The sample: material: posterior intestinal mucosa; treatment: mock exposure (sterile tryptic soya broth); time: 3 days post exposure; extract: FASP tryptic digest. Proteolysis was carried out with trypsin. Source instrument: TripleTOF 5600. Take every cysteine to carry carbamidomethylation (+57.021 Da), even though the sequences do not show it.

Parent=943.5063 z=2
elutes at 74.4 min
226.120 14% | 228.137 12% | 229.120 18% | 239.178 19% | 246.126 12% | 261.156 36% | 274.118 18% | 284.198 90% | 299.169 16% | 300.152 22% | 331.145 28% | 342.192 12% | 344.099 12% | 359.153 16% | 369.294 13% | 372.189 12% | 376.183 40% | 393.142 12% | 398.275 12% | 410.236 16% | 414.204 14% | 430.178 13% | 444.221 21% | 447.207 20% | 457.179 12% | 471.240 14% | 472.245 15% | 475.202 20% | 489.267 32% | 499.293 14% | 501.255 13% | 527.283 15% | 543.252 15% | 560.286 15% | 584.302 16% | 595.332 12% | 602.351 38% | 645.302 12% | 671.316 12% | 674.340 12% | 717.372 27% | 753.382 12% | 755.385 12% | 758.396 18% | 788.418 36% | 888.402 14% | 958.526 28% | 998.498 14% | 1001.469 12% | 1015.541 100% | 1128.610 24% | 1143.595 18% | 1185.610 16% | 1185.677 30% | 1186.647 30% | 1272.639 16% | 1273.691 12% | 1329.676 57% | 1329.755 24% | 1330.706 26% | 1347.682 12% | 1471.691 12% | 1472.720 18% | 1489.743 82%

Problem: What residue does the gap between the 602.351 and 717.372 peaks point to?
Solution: They sit 115.021 apart, and that matches aspartate (D) (residue mass 115.027).

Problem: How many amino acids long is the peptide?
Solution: A total of 19 residues.

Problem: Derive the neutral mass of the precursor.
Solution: With 1.00728 as the proton mass, (m/z − 1.00728) × 2 = 1884.998 Da.

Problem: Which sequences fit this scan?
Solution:
1. VAIICGSGLGGLADLLDNK - 99%

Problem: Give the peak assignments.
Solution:
int(DL) 229.120
y2 261.156
b3 284.198
int(GGLA) 299.169
int(ICG) 331.145
y3-NH3 359.153
y3 376.183
y4-NH3 472.245
y4 489.267
y5 602.351
y6 717.372
b8 758.396
y7 788.418
y9 958.526
y10-NH3 998.498
y10 1015.541
y11 1128.610
y14 1329.676
y15-NH3 1472.720
y15 1489.743